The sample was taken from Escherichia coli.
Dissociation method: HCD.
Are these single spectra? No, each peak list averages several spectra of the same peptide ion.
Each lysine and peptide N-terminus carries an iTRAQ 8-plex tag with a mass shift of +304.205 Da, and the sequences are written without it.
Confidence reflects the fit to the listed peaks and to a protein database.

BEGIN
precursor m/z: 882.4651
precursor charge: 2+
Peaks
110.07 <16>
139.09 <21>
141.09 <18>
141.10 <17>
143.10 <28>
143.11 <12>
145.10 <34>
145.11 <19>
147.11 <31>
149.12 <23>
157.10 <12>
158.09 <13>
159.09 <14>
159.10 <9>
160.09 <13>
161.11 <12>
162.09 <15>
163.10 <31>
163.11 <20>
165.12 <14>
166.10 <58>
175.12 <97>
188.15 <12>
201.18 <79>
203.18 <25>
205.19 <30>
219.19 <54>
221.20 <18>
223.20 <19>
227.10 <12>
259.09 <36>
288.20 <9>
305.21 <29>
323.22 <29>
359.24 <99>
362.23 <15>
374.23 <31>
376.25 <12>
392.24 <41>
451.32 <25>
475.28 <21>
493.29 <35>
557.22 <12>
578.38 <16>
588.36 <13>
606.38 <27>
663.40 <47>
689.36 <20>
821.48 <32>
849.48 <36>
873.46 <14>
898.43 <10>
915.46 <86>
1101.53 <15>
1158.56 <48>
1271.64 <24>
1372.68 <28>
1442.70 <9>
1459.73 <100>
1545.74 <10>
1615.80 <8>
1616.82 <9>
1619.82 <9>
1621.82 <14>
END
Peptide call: STLGWPENTDALR (99%)
Calculated monoisotopic mass: 1762.9157 Da
Share of listed intensity explained: 51%
From protein: Valine--tRNA ligase (valS, P07118)
Location: 485-497
Organism: Escherichia coli
Stretches of unproven order: P6-E7, N8-D10
Peaks accounted for: y1 (175.12) | y2 (288.20) | y3 (359.24) | y6 (689.36) | y8 (915.46) | y9 (1101.53) | y10 (1158.56) | y11 (1271.64) | y12 (1372.68) | b1 (392.24) | b2 (493.29) | b3 (606.38) | b4 (663.40) | b5 (849.48) | y1-17 (158.09) | y8-17 (898.43) | b2-18 (475.28) | b3-18 (588.36) | b11-17 (1459.73) | a3 (578.38) | a5 (821.48) | prec-18^2+ (873.46) | internal PE (227.10) | internal PENTD (557.22) | immonium W (159.09) | tag ion (305.21)